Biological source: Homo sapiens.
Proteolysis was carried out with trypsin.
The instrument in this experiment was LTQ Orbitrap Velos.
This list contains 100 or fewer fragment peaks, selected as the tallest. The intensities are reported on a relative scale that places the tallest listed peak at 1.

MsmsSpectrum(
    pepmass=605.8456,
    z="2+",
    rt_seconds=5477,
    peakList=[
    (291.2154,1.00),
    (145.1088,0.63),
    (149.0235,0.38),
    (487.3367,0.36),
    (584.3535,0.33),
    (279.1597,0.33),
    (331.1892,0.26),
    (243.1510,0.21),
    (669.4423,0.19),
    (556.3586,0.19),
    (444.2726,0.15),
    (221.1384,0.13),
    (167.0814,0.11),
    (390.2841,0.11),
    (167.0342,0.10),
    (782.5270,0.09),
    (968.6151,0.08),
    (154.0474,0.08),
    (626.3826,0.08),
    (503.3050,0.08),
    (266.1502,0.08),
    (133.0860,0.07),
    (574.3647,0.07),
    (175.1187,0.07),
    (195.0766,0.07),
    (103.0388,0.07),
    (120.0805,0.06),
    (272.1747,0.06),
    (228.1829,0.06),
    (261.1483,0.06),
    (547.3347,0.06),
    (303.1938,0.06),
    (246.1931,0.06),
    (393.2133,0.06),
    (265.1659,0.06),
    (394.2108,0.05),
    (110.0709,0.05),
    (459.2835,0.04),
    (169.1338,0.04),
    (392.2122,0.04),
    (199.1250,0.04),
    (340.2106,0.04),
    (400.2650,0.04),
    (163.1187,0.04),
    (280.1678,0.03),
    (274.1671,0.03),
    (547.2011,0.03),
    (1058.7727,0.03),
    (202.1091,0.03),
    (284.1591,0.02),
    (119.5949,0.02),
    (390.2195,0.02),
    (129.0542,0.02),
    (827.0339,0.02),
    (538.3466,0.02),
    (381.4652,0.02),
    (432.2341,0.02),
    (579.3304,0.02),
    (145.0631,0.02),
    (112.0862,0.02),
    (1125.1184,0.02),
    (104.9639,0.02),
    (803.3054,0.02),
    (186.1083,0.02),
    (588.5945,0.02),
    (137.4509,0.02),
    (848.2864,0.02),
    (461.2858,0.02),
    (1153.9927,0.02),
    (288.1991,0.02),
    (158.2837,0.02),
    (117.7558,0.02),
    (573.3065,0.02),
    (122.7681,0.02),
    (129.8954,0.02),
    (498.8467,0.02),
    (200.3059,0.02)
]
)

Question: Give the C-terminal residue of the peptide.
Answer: Lysine, i.e. K.

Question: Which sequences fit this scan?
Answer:
- [+144.1021]-WLIS[+79.9663]PVK[+144.1021], 0.99

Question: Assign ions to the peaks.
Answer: 145.11 -> tag ion, 291.22 -> y1, 303.19 -> a1, 331.19 -> b1, 390.28 -> y2, 444.27 -> b2, 487.34 -> y3, 556.36 -> y4-H3PO4, 626.38 -> b4-H3PO4, 669.44 -> y5-H3PO4, 782.53 -> y6-H3PO4

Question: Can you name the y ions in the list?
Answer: y1, y2 and y3.

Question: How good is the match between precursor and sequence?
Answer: m/z calculated: 605.8456. Resulting error: 0.0 ppm.

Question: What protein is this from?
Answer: Holliday junction recognition protein (HJURP, Q8NCD3), residues 409 to 415.